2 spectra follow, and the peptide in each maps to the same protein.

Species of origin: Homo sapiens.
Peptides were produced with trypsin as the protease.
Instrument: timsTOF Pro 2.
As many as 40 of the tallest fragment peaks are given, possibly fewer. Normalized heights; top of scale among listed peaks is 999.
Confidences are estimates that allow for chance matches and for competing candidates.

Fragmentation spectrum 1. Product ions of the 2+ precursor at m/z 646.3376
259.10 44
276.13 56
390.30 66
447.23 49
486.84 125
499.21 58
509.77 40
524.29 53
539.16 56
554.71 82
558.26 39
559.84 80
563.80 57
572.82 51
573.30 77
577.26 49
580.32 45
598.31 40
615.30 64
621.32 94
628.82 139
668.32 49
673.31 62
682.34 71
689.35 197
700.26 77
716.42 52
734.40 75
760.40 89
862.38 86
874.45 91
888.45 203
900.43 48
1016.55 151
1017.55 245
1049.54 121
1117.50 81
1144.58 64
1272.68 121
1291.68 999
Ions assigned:
447.23	y4
689.35	y6
760.40	y7
888.45	y8
1016.55	y9
276.13	b2
716.42	b6
558.26	y5-H2O
563.80	y10-H2O++
Best hit: FQKQALEASNR - secure

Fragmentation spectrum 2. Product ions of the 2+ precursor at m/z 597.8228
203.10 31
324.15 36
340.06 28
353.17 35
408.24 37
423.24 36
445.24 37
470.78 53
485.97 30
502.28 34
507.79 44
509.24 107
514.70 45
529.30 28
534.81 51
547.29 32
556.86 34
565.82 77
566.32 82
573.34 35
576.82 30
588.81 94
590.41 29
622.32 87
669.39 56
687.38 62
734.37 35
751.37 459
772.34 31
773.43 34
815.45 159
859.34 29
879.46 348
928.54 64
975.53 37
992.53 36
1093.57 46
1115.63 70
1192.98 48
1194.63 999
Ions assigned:
509.24	y4
622.32	y5
751.37	y6
879.46	y7
992.53	y8
1093.57	y9
547.29	y9++
203.10	b2
773.43	b7
445.24	y4-CH4SO
928.54	y8-CH4SO
975.53	y8-NH3
669.39	b6-NH3
565.82	p-CH4SO++
588.81	p-H2O++
1194.63	p
566.32	p-CH4SO++ isotope
Best hit: TTIKEISM[+15.9949]QK - secure

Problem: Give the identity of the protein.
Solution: Desmoplakin (DSP, P15924).